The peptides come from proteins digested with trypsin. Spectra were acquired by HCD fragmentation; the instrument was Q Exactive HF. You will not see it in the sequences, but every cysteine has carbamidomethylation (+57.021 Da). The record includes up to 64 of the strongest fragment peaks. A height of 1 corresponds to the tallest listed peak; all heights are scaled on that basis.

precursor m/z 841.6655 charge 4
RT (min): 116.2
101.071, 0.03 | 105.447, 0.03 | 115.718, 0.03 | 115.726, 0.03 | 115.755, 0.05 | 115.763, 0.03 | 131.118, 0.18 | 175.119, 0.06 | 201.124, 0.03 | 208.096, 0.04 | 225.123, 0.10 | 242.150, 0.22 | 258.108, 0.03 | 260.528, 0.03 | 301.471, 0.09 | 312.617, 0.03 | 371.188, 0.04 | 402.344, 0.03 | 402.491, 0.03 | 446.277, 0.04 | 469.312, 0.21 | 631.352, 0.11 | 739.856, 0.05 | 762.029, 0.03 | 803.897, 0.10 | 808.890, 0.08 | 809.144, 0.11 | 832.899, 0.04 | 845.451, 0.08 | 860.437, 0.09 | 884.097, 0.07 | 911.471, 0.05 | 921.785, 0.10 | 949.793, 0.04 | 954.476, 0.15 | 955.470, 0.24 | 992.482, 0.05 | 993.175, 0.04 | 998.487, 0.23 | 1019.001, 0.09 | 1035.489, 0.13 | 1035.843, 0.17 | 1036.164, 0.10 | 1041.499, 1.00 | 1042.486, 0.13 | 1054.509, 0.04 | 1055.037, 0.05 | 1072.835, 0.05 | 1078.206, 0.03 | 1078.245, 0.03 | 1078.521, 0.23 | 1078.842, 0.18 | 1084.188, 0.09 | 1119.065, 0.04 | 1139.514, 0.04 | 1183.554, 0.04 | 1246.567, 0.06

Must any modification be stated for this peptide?
Negative.

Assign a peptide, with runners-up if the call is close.
LQEETLQREEAESTLQSFRQDVDNASLAR, very high

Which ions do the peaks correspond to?
y_27+++ = 1041.499, y_25+++ = 955.470, y_26+++ = 998.487, b_2 = 242.150, y_17++ = 954.476, y_6 = 631.352, y_24+++ = 921.785, b_2-NH3 = 225.123, y_14++ = 803.897, y_18++ = 1019.001, y_15++ = 860.437, y_28+++ = 1084.188, y_8 = 845.451, y_23+++ = 884.097, y_1 = 175.119, y_19++ = 1054.509, b_3 = 371.188, y_4 = 446.277, y_21++ = 1183.554, b_24+++ = 949.793, QE internal = 258.108, Imm-Q = 101.071, SL internal = 201.124

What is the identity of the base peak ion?
The annotation at m/z 1041.499 is y_27+++, which stands for the last 27 residues (EETLQREEAESTLQSFRQDVDNASLAR), charge 3+.

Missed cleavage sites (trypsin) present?
2, after R8 and R19.

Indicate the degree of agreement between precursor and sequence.
The error is -0.3 ppm relative to the theoretical m/z of 841.6657.

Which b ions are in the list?
b2, b3 and b24.